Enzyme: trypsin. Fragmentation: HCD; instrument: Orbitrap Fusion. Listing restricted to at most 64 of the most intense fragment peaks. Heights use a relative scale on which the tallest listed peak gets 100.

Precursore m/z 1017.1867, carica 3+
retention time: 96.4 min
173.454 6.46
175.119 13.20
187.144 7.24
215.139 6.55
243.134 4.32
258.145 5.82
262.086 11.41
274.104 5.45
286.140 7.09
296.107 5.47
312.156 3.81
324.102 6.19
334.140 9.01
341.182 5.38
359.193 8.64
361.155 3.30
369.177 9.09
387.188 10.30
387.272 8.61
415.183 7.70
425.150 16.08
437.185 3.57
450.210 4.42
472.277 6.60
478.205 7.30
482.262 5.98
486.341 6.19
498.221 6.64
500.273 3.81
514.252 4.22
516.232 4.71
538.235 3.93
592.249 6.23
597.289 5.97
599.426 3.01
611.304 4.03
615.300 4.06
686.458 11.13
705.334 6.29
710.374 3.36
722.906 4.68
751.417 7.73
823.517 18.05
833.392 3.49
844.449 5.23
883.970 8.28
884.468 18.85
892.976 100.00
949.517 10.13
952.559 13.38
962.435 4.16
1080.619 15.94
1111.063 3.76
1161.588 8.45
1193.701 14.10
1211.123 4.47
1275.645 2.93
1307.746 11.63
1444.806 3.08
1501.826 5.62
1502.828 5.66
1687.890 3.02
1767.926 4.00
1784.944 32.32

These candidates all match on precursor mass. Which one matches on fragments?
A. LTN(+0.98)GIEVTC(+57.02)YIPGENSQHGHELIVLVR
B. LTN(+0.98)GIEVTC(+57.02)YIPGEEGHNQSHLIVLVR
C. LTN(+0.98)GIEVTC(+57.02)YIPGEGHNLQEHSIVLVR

Final answer: C, LTN(+0.98)GIEVTC(+57.02)YIPGEGHNLQEHSIVLVR. The b and y ion matches total 18 for A, 18 for B and 26 for C.

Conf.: very high, 98%
Marked peaks:
- y1, 175.119
- a2, 187.144
- b2, 215.139
- int(IE), 243.134
- int(TC(+57.02)), 262.086
- int(TN(+0.98)G), 274.104
- int(N(+0.98)GI), 286.140
- int(C(+57.02)Y-CO), 296.107
- b3-H2O, 312.156
- int(C(+57.02)Y), 324.102
- a4, 359.193
- int(VTC(+57.02)), 361.155
- b4-H2O, 369.177
- b4, 387.188
- y3, 387.272
- int(N(+0.98)GIE), 415.183
- int(TC(+57.02)Y), 425.150
- int(C(+57.02)YI), 437.185
- a5, 472.277
- int(PGEGH), 478.205
- b5-H2O, 482.262
- y4, 486.341
- b5, 500.273
- int(TC(+57.02)YI), 538.235
- int(PGEGHN), 592.249
- y5, 599.426
- b6-H2O, 611.304
- y6, 686.458
- b7-H2O, 710.374
- y12++, 722.906
- y13++, 751.417
- y7, 823.517
- y15++, 844.449
- y16-H2O++, 883.970
- y16-NH3++, 884.468
- y16++, 892.976
- y17++, 949.517
- y8, 952.559
- y9, 1080.619
- y19++, 1111.063
- y20++, 1161.588
- y10, 1193.701
- y21++, 1211.123
- y22++, 1275.645
- y11, 1307.746
- y12, 1444.806
- y13, 1501.826
- y13 M+1, 1502.828
- y15, 1687.890
- y16-NH3, 1767.926
- y16, 1784.944